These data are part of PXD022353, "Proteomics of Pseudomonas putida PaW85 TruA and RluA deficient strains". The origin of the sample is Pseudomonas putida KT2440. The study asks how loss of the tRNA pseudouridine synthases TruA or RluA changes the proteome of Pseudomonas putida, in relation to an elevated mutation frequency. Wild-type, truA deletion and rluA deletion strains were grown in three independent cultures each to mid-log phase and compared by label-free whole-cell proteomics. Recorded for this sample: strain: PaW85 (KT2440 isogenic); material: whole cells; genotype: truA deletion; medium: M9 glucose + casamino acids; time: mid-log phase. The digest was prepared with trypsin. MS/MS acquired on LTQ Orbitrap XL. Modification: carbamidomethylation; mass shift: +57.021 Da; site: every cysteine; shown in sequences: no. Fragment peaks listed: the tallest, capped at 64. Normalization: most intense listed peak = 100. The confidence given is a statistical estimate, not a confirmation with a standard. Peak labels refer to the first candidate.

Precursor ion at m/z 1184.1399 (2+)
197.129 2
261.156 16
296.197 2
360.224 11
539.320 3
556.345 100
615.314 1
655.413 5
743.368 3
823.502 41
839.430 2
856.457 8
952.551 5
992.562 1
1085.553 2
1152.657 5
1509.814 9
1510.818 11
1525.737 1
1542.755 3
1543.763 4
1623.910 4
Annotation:
* 197.129 = internal VP
* 261.156 = y2
* 296.197 = internal VPV
* 360.224 = y3
* 539.320 = y5-NH3
* 556.345 = y5
* 615.314 = b6
* 655.413 = y6
* 743.368 = b7
* 823.502 = y8
* 952.551 = y9
Shortlist:
1. VTQQSAQMTQAKLEPAVPVVNK: 90%
Monoisotopic mass: 2366.2628 Da; Precursor error: +1.0 ppm; Cleavages seen: 8 of 21; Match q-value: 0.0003; Protein match: DUF2059 domain-containing protein (B7H17_05385, A0A1X1A300); Organism: Pseudomonas putida; Neutral mass: 2366.265 Da